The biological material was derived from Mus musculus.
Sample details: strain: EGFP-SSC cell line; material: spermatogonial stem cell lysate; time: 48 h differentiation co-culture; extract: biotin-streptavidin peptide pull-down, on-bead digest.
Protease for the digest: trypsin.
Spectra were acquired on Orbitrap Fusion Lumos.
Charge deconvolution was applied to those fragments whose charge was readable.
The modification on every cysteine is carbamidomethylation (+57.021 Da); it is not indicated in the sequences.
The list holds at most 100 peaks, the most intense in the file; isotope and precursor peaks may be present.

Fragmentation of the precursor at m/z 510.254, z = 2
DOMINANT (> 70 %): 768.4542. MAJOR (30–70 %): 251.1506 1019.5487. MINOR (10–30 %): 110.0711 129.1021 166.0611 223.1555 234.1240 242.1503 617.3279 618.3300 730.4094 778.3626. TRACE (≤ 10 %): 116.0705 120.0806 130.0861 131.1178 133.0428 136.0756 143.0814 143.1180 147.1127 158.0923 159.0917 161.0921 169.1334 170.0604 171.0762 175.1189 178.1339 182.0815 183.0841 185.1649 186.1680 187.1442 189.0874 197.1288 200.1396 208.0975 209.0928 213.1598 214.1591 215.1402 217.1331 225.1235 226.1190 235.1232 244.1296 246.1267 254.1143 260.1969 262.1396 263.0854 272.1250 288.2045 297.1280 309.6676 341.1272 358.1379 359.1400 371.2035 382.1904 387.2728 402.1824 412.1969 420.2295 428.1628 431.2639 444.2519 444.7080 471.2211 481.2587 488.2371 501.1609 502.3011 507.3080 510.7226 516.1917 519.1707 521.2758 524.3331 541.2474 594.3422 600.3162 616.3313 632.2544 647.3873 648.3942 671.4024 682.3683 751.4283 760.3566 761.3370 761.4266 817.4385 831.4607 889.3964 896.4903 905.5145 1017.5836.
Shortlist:
* LQCPTCIK, probability 99%
Elemental formula: C42H74N12O13S2
Monoisotopic mass: 1018.4940 Da
Share of listed intensity explained: 18%
Bond coverage: 6 of 7
From protein: Methionine aminopeptidase 1 (Metap1, Q8BP48)
Protein positions: 20-27
Protein's organism: Mus musculus
Residues the ladder does not order: L1-Q2
Ions assigned: 147.1127 y1 +K, 260.1969 y2 +I, 420.2295 y3 +C, 521.2758 y4 +T, 618.3300 y5 +P, 309.6676 y5++, 778.3626 y6 +C, 242.1503 b2 +LQ, 402.1824 b3 +C, 129.1021 y1-H2O, 130.0861 y1-NH3, 600.3162 y5-H2O, 760.3566 y6-H2O, 761.3370 y6-NH3, 889.3964 y7-NH3, 444.7080 y7-H2O++, 225.1235 b2-NH3, 214.1591 a2, 133.0428 Imm-C(cam)